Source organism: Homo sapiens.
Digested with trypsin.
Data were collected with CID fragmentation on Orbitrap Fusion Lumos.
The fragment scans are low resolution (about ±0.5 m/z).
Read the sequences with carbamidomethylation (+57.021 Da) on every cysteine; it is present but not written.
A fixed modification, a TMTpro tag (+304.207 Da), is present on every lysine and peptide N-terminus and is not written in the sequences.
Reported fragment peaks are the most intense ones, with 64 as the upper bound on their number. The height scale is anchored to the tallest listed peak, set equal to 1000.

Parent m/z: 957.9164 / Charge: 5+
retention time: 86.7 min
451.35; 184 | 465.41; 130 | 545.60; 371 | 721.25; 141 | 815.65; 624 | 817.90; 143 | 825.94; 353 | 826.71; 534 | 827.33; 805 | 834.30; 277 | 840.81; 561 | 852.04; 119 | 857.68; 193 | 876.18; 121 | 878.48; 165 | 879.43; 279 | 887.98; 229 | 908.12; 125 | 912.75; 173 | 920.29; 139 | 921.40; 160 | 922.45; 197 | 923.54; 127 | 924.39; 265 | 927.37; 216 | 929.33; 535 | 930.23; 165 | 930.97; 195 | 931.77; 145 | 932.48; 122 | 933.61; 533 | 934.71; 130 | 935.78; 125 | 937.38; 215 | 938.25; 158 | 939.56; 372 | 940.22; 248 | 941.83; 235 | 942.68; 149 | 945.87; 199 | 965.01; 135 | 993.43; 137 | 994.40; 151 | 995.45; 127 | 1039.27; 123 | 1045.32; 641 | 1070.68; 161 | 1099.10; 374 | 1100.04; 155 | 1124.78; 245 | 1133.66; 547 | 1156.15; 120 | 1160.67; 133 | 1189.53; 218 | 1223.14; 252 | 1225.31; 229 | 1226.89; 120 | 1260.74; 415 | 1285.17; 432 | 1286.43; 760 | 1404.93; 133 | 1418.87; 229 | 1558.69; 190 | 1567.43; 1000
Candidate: ETADLVWTKPLSDGGSPILGYVVECQKPGTAQWNR (90%)
Mods: only the fixed ones
Molecular formula: C196[13C]21H341N49[15N]6O63S
Explained intensity: 51%
Cleavages seen: 12 of 34
From protein: Titin (TTN, Q8WZ42)
Position in protein: 18745-18779
Organism: Homo sapiens
Peak identities: 1567.43 [y(26)++], 827.33 [b(9)++], 1286.43 [b(27)+++ or b(19)-H2O++], 1045.32 [y(26)+++], 840.81 [y(19)+++], 1133.66 [b(16)++], 929.33 [y(8)], 933.61 [b(6)], 1285.17 [y(29)+++], 1260.74 [y(19)++], 1099.10 [y(16)++], 939.56 [y(13)++], 834.30 [b(5)], 1223.14 [y(28)+++], 1418.87 [y(23)++], 1189.53 [y(27)+++], 930.23 [y(8) M+1], 1070.68 [y(15)++], 721.25 [b(4)], 465.41 [y(8)++], 934.71 [b(6) M+1]